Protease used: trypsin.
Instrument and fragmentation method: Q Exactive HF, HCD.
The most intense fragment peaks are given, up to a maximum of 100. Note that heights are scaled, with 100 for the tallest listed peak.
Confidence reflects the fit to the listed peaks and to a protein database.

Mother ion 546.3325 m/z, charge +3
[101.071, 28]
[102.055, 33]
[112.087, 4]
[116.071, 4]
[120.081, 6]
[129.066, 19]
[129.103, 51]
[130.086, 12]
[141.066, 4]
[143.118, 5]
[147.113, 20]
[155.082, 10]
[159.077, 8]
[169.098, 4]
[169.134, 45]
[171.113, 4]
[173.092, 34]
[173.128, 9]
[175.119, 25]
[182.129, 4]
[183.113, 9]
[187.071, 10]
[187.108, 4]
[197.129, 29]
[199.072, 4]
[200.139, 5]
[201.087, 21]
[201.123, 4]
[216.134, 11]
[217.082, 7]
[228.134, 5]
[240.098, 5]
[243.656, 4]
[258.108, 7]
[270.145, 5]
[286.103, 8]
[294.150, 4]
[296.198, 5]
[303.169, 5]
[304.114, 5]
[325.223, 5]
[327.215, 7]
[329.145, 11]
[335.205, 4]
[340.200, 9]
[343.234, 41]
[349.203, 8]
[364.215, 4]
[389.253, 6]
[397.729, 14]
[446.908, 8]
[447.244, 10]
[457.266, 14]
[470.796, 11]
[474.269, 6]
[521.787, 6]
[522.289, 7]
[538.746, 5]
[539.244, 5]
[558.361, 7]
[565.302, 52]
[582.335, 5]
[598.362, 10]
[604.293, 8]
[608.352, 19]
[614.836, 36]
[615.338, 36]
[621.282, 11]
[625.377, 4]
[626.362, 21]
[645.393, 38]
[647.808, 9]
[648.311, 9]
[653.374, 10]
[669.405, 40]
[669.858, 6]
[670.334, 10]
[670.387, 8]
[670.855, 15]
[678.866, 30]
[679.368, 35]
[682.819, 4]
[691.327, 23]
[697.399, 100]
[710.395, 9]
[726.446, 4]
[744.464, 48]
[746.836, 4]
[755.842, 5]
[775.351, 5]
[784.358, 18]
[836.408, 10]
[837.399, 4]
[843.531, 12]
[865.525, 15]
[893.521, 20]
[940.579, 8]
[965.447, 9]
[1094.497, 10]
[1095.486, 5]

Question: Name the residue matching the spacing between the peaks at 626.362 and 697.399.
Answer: Peak-to-peak difference 71.037; matches alanine (A), residue mass 71.037.

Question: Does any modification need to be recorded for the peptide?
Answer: No, none.

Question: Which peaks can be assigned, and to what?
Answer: 112.09 imm. R-NH3 | 129.10 y1-H2O | 130.09 y1-NH3 | 143.12 a2 | 147.11 y1 | 171.11 b2 | 270.15 int. TAP | 296.20 int. PVV | 325.22 y3-H2O | 327.22 b3 | 340.20 b7-H2O++ | 343.23 y3 | 349.20 b7++ | 397.73 b8++ | 470.80 y9++ | 558.36 y5 | 598.36 y12-H2O++ | 608.35 b6-H2O | 626.36 b6 | 645.39 y6 | 669.41 a7 | 697.40 b7 | 726.45 y7-H2O | 744.46 y7 | 843.53 y8 | 865.53 a9 | 893.52 b9 | 940.58 y9

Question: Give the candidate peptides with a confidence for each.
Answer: AVRPTTAPVVSSKPVK
Estimated confidence: 0.99

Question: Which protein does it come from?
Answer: Protein cup (cup, Q9VMA3), residues 310 to 325.

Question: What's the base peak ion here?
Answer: The peak at m/z 697.399 is the ion b7, which here means the first 7 residues (AVRPTTA), charge 1+.

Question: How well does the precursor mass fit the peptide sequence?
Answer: Using the theoretical m/z of 546.3297, one obtains an error of +5.2 ppm.